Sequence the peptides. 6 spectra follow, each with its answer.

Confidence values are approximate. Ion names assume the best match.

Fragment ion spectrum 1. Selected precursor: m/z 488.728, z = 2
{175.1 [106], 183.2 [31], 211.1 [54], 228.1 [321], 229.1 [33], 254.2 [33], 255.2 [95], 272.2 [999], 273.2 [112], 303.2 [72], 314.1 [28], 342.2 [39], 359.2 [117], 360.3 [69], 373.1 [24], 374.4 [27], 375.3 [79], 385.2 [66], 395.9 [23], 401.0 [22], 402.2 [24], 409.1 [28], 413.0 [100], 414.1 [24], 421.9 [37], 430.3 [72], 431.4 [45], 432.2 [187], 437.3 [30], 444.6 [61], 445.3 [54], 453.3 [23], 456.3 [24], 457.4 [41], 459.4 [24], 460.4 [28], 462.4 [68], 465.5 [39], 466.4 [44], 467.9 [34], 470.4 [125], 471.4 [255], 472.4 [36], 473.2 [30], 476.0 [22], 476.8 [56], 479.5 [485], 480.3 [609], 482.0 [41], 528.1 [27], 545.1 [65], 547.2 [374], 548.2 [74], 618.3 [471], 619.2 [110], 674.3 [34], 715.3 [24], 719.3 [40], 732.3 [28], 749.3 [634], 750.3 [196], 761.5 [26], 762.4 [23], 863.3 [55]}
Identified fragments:
175.1,y1
303.2,y2
432.2,y3
547.2,y4
618.3,y5
749.3,y6
863.3,y7
228.1,b2
359.2,b3
430.3,b4
674.3,b6
732.3,y6-17
211.1,b2-17
342.2,b3-17
413.0,b4-17
528.1,b5-17
479.5,p-18(2+)
414.1,b4-17 13C
548.2,y4 13C
619.2,y5 13C
750.3,y6 13C
Top hit: LNMADEQR
Probability: 99%
Not ruled out: none close
Modifications: none
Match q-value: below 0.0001
Residues the ladder does not order: none

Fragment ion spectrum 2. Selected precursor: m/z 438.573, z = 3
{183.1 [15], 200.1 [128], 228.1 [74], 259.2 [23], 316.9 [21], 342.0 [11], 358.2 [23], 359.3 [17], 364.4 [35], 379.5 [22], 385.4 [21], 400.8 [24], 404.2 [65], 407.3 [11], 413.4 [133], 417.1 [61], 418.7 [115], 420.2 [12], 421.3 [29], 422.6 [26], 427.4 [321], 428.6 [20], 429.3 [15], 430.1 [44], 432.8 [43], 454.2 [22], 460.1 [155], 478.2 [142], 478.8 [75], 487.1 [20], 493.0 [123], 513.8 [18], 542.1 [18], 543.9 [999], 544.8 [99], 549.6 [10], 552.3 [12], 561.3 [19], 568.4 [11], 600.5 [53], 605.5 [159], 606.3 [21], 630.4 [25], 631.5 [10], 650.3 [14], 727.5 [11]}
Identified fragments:
460.1,y4
316.9,y6(2+)
385.4,y7(2+)
478.2,y8(2+)
543.9,y9(2+)
600.5,y10(2+)
228.1,b2
427.4,b7(2+)
418.7,b7-18(2+)
200.1,a2
Top hit: NLMWHATSILK
Probability: 99%
Not ruled out: none close
Modifications: none
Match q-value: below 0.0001
Residues the ladder does not order: A6-T7, S8-K11

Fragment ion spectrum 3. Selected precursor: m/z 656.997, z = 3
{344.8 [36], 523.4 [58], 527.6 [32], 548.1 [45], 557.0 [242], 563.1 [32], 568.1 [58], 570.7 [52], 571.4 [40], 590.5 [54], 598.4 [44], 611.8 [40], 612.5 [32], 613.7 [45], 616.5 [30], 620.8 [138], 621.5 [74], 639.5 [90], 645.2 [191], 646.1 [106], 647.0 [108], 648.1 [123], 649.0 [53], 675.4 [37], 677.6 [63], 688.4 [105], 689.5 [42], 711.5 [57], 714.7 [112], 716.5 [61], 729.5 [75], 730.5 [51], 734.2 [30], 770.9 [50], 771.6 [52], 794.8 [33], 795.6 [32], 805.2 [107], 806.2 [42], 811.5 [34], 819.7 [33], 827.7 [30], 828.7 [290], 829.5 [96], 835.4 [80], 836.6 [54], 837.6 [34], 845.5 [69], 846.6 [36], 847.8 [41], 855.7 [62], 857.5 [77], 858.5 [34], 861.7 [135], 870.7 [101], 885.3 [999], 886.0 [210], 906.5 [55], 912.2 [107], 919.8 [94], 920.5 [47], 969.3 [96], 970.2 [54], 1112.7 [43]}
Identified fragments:
675.4,y6
835.4,y7
906.5,y8
570.7,y10(2+)
620.8,y11(2+)
870.7,y16(2+)
648.1,b12(2+)
805.2,b15(2+)
912.2,b17(2+)
861.7,b16(2+) or y16-18(2+)
836.6,y7 13C
Top hit: NDTGQTLVSFAC[Carbamidomethyl]SNLITK
Probability: 90%
Not ruled out: none close
Modifications: carbamidomethylation on C12
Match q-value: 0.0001
Residues the ladder does not order: N1-D2, T3-L7, S9-F10, S13-L15, I16-T17

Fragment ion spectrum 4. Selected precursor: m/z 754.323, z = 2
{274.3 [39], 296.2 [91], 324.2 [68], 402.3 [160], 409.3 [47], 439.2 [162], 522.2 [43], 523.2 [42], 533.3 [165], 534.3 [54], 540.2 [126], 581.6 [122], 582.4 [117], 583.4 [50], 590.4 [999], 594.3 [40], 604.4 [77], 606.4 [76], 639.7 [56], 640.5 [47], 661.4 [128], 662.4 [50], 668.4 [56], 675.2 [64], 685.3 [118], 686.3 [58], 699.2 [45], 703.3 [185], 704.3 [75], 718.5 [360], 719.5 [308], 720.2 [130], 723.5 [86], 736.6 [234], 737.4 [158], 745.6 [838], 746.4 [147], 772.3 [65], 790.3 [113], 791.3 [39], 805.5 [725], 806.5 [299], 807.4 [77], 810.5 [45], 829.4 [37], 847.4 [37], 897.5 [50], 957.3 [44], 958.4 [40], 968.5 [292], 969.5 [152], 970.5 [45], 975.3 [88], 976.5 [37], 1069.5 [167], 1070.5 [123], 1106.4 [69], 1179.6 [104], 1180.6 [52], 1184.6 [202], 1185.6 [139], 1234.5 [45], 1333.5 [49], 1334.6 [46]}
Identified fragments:
274.3,y2
402.3,y4
533.3,y5
604.4,y6
661.4,y7
718.5,y8
805.5,y9
968.5,y10
1069.5,y11
1184.6,y12
324.2,b2
439.2,b3
540.2,b4
703.3,b5
790.3,b6
847.4,b7
975.3,b9
1106.4,b10
1234.5,b12
1333.5,b13
522.2,b4-18
685.3,b5-18
772.3,b6-18
829.4,b7-18
957.3,b9-18
296.2,a2
675.2,a5
745.6,p-18(2+)
534.3,y5 13C
662.4,y7 13C
704.3,b5 13C
791.3,b6 13C
806.5,y9 13C
969.5,y10 13C
976.5,b9 13C
1070.5,y11 13C
1185.6,y12 13C
1334.6,b13 13C
Top hit: C[Carbamidomethyl]YDTYSGGAMGAVR
Probability: 90%
Not ruled out: none close
Modifications: carbamidomethylation on C1
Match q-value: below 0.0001
Residues the ladder does not order: C1-Y2, G11-A12

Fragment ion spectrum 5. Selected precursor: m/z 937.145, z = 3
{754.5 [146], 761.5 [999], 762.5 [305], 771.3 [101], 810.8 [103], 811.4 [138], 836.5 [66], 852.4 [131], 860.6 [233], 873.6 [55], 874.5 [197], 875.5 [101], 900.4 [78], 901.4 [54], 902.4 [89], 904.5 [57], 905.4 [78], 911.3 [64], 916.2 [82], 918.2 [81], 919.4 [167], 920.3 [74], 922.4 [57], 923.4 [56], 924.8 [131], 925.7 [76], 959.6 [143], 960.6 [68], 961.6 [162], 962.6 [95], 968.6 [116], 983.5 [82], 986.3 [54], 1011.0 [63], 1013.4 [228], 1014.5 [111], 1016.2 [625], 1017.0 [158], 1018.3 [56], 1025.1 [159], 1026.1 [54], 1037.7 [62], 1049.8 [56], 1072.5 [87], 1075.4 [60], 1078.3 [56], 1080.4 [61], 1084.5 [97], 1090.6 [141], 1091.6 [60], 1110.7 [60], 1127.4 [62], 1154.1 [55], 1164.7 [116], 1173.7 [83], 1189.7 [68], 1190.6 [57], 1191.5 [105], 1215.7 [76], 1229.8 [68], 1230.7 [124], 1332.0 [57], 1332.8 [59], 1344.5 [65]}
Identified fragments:
761.5,y7
874.5,y8
961.6,y9
1090.6,y10
1189.7,y11
771.3,b7
900.4,b8
1013.4,b9
1084.5,b10
1215.7,b11
1344.5,b12
754.5,b13(2+)
810.8,b14(2+)
860.6,b15(2+)
924.8,b16(2+)
968.6,b17(2+)
1025.1,b18(2+)
1173.7,b21(2+)
1072.5,y10-18
959.6,b17-18(2+)
1016.2,b18-18(2+)
1164.7,b21-18(2+)
762.5,y7 13C
875.5,y8 13C
901.4,b8 13C
962.6,y9 13C
1014.5,b9 13C
1091.6,y10 13C
1190.6,y11 13C
Top hit: VDVDENVEIAMEYLVESLPTVIGFK
Probability: 99%
Not ruled out: none close
Modifications: none
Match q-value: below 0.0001
Residues the ladder does not order: V1-V7, P19-V21, I22-K25

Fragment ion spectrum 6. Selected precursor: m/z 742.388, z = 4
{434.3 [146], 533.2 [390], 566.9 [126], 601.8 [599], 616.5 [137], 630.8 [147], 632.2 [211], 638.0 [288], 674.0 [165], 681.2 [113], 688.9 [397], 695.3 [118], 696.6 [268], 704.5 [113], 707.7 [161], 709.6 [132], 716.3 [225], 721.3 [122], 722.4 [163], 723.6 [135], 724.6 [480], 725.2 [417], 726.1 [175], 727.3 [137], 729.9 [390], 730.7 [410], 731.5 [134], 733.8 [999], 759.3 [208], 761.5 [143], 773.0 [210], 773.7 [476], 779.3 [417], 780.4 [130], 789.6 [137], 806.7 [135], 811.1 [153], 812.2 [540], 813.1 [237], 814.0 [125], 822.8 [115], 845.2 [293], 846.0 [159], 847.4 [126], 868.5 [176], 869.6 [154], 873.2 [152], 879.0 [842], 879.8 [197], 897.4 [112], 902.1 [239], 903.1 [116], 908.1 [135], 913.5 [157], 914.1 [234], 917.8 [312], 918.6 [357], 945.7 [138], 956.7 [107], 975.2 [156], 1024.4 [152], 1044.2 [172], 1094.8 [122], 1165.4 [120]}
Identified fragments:
434.3,y4
533.2,y5
632.2,y6
779.3,y7
811.1,y15(2+)
868.5,y16(2+)
917.8,y17(2+)
566.9,b11(2+)
616.5,b12(2+)
822.8,b16(2+)
1044.2,b20(2+)
1094.8,b21(2+)
812.2,b23(3+)
879.0,b25(3+)
674.0,b13(2+) or y19(3+)
780.4,y7 13C
Top hit: VENADKPGHAIVDVAQKENATFVVTGTR
Probability: 99%
Not ruled out: none close
Modifications: none
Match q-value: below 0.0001
Residues the ladder does not order: V1-I11, V14-Q16, K17-A20, G26-R28

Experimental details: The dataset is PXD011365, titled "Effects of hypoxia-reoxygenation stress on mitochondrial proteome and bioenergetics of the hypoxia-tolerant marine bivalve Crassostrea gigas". The sample material stems from Magallana gigas. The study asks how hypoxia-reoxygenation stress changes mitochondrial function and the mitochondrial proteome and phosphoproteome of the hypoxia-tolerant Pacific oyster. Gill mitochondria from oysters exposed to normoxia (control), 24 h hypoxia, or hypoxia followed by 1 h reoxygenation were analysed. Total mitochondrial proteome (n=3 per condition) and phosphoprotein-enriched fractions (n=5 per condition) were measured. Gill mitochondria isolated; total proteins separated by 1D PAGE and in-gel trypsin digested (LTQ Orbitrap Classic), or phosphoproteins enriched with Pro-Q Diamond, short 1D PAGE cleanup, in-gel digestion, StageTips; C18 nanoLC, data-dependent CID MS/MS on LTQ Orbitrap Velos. Proteolysis was carried out with trypsin. Low-resolution MS/MS; allow 0.5 m/z on fragment masses.